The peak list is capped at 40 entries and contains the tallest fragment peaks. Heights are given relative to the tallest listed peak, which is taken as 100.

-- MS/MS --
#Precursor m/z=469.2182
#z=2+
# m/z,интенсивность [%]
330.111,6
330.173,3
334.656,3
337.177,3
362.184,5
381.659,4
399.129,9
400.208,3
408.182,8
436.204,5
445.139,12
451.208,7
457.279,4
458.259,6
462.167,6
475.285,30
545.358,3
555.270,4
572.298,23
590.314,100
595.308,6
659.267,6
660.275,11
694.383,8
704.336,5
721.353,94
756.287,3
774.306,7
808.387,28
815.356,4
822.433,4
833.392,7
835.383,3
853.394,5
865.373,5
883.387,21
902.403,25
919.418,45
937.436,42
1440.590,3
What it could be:
1) ESMDK[hydroxyisobutyryl]NK (confidence 55%)
2) ESMDKNK[hydroxyisobutyryl] (confidence 35%)
Taxon: Mus musculus
Measured neutral mass: 936.422 Da
Annotation for the leading candidate:
mz,ion
330.111,b3-18
445.139,b4-18
457.279,y3-18
458.259,y3-17
475.285,y3
572.298,y4-18
590.314,y4
659.267,b5-18
704.336,y5-17
721.353,y5
774.306,b6-17
808.387,y6

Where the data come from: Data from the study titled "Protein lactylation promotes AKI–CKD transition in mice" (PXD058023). In terms of species, the sample is from Mus musculus. Sample details: material: kidney. Protease: trypsin. Spectra from timsTOF Pro. The peak lists were processed by MaxQuant, which moves fragments of known charge to their 1+ m/z.